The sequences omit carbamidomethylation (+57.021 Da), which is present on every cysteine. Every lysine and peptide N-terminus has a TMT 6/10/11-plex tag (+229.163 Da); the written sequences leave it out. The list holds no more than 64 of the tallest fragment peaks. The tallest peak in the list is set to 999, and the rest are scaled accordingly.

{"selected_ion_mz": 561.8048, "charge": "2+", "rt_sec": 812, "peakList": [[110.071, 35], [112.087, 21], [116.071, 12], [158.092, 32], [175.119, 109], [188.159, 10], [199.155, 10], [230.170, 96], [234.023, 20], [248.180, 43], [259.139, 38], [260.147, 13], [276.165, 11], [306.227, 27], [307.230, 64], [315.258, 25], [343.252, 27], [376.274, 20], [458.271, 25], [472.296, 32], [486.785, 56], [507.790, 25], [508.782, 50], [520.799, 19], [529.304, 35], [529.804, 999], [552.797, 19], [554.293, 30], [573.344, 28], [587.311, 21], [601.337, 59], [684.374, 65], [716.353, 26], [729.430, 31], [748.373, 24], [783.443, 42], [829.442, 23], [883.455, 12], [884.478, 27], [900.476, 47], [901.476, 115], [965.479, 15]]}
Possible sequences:
1. LEEM[Oxidation]VTR | confident
Elemental formula: C44[13C]4H84N11[15N]O16S | Error: -0.3 ppm | Explained intensity: 70% | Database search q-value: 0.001 | Protein: Tumor susceptibility 101 (UEVLD, E1BWW2) | Location: 270-276 | Protein's organism: Gallus gallus
Ion assignments: {"112.09": "immonium R-NH3", "158.09": "y1-NH3", "175.12": "y1", "230.17": "whole tag", "259.14": "y2-NH3", "276.17": "y2", "315.26": "a1", "343.25": "b1", "458.27": "y4-CH4SO", "472.30": "b2", "529.80": "parent-CH4SO(2+)", "552.80": "parent-H2O(2+)", "573.34": "a3", "587.31": "y5-CH4SO", "601.34": "b3", "684.37": "b4-CH4SO", "716.35": "y6-CH4SO", "748.37": "b4", "783.44": "b5-CH4SO"}

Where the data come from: The sample is from Gallus gallus. The study examines how reticuloendotheliosis virus infection changes the proteome of the chicken bursa of Fabricius over time. Uninfected control chickens were compared with chickens 7, 14, 21 and 28 days after intraperitoneal infection, three chickens per group, using TMT labelling with all groups pooled in each multiplexed set. Conditions of this sample: strain: specific-pathogen-free chicken; material: bursa of Fabricius; fraction: 8. Proteins were cut into peptides with trypsin. Mass spectrometer: Q Exactive Plus. Fragmentation method: HCD.